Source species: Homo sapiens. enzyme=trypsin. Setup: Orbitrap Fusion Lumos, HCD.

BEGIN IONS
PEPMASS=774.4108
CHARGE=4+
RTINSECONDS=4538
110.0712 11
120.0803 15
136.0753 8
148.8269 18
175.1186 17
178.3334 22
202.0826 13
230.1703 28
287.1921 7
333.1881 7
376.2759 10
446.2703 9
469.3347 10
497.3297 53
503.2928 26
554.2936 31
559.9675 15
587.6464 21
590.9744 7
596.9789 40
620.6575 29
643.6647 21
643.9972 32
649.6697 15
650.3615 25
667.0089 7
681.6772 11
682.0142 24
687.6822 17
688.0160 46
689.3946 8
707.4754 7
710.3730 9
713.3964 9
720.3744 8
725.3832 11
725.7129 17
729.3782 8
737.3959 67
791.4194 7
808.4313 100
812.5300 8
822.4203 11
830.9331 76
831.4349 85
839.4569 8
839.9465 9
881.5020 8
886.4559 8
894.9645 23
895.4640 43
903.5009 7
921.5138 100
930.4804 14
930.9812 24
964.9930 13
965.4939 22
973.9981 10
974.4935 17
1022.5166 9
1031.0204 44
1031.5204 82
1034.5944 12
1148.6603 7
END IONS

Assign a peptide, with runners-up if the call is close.
[+229.1629]-GPLPLSSQHRGDADQASNILASFGLSAR - 99%

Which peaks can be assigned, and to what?
- y1 +R, 175.1186
- y3 +SA, 333.1881
- y4 +L, 446.2703
- y5 +G, 503.2928
- y6 +F, 650.3615
- y7 +S, 737.3959
- y8 +A, 808.4313
- y9 +L, 921.5138
- y10 +I, 1034.5944
- b1 +[+229.1629]-G, 287.1921
- b3 +PL, 497.3297
- b14²⁺, 830.9331
- b14³⁺, 554.2936
- b15²⁺ +Q, 894.9645
- b15³⁺, 596.9789
- b16²⁺ +A, 930.4804
- b16³⁺, 620.6575
- b17²⁺ +S, 973.9981
- b17³⁺, 649.6697
- b18²⁺ +N, 1031.0204
- b18³⁺, 687.6822
- b19³⁺ +I, 725.3832
- y7-NH3, 720.3744
- y9-H2O, 903.5009
- b14-NH3²⁺, 822.4203
- b15-NH3²⁺, 886.4559
- b17-H2O²⁺, 964.9930
- b17-NH3²⁺, 965.4939
- b18-NH3²⁺, 1022.5166
- a3, 469.3347
- int(SN), 202.0826
- imm. H, 110.0712
- imm. F, 120.0803
- whole tag, 230.1703
- b19³⁺ iso1, 725.7129
- b14²⁺ iso1, 831.4349
- b15²⁺ iso1, 895.4640
- b16²⁺ iso1, 930.9812
- b17²⁺ iso1, 974.4935
- b18²⁺ iso1, 1031.5204